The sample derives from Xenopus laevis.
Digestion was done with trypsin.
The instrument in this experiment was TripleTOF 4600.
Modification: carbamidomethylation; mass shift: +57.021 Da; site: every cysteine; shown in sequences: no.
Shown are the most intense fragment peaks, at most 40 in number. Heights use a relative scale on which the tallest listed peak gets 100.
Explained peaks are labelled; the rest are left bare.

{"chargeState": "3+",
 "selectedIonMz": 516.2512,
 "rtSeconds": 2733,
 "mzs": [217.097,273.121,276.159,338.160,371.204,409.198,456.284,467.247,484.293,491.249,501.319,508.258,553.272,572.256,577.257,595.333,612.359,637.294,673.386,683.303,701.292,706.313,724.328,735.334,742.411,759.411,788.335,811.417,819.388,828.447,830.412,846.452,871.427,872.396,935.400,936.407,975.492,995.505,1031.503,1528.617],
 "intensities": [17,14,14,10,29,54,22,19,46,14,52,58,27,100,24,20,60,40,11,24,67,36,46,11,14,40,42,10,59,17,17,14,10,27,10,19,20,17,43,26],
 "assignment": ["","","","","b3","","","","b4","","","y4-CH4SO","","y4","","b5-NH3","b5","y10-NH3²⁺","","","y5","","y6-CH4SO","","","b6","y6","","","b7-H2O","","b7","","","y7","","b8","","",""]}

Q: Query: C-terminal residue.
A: R = arginine.

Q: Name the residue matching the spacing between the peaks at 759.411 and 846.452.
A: Gap of 87.041 observed, consistent with residue mass 87.032 for serine (S).

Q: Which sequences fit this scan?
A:
1) KQNIQFSEYSM[Oxidation]R (0.99)

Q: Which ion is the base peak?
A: At m/z 572.256: y4, corresponding to the last 4 residues (YSMR), charge 1+.

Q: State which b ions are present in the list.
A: b3, b4, b5, b6, b7 and b8.

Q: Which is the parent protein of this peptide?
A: Vitellogenin-B2 (vtgb1.S, A0A8J0V274), residues 695 to 706 (shared; other genes: 1).